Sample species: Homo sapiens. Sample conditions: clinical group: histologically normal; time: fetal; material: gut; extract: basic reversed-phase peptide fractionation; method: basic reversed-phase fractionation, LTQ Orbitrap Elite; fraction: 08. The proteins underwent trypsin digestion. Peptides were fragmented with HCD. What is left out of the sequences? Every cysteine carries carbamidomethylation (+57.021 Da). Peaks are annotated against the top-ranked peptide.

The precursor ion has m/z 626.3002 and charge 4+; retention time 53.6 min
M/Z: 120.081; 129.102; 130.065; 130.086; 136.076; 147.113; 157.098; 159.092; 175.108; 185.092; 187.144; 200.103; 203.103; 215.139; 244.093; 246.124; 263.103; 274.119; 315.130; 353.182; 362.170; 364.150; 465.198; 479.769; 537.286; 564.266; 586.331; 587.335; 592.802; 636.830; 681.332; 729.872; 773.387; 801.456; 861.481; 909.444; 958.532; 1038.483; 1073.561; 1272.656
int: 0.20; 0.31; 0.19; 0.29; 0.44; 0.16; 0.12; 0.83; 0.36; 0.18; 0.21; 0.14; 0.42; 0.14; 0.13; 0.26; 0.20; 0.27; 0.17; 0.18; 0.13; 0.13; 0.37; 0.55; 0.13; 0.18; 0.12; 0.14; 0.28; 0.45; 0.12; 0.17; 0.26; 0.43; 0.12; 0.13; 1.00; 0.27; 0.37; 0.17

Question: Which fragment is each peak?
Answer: y1 +K (147.11); y7 (861.48); y8 +P (958.53); y8++ (479.77); y9 +D (1073.56); y9++ (537.29); y11 +AQ (1272.66); y11++ (636.83); y12++ +W (729.87); y13++ +S (773.39); b2 +TT (203.10); b4 +FD (465.20); b5 +V (564.27); y1-H2O (129.10); y1-NH3 (130.09); y10-NH3++ (592.80); b2-H2O (185.09); a2 (175.11); internal AQ (200.10); internal QD (244.09); internal SW-CO (246.12); internal FD (263.10); internal SW (274.12); internal AQD (315.13); internal FDV (362.17); internal TFD (364.15); Imm-F (120.08); Imm-Y (136.08); Imm-W (159.09)

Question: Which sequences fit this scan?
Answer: TTFDVYTESWAQDPSQENKKK
How sure: almost certain

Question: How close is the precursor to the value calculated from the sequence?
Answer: Against the calculated m/z of 626.3000, the error is +0.3 ppm.

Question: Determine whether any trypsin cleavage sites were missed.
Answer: The number of missed sites is 2: after K19 and K20.